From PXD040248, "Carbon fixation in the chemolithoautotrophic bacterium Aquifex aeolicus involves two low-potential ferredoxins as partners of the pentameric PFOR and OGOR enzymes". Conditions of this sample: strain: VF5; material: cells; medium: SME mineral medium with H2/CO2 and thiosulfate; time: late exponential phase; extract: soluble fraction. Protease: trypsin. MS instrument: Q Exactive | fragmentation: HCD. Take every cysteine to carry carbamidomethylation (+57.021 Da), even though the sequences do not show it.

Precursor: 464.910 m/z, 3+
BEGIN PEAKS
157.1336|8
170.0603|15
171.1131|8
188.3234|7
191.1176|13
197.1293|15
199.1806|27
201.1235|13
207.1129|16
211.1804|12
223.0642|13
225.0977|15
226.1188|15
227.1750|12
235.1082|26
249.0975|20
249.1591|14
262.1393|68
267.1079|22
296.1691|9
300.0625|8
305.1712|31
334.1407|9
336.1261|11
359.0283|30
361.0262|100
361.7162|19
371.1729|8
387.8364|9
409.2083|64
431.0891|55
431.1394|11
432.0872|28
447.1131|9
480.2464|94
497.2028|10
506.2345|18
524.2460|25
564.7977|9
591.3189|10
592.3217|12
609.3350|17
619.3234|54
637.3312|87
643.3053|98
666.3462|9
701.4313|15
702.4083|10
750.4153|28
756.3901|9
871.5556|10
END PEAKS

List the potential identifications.
GLEHSLIYAFDK
Certainty: 99%
Alternative assignments: none close

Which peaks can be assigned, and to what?
171.1131 [b2], 199.1806 [int(LI-CO)], 201.1235 [int(SL)], 207.1129 [int(YA-CO)], 225.0977 [int(HS)], 227.1750 [int(LI)], 235.1082 [int(YA)], 249.0975 [int(EH-H2O)], 262.1393 [y2], 267.1079 [int(EH)], 334.1407 [int(AFD)], 409.2083 [y3], 480.2464 [y4], 497.2028 [int(YAFD)], 506.2345 [b5-H2O], 524.2460 [b5], 609.3350 [a6], 619.3234 [b6-H2O], 637.3312 [b6], 643.3053 [y5], 750.4153 [b7], 756.3901 [y6]

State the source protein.
ATP phosphoribosyltransferase regulatory subunit (hisZ, O67223), residues 337 to 348.

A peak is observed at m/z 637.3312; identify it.
Ion: b6. m/z: 637.3312. Corresponds to the first 6 residues (GLEHSL), charge 1+.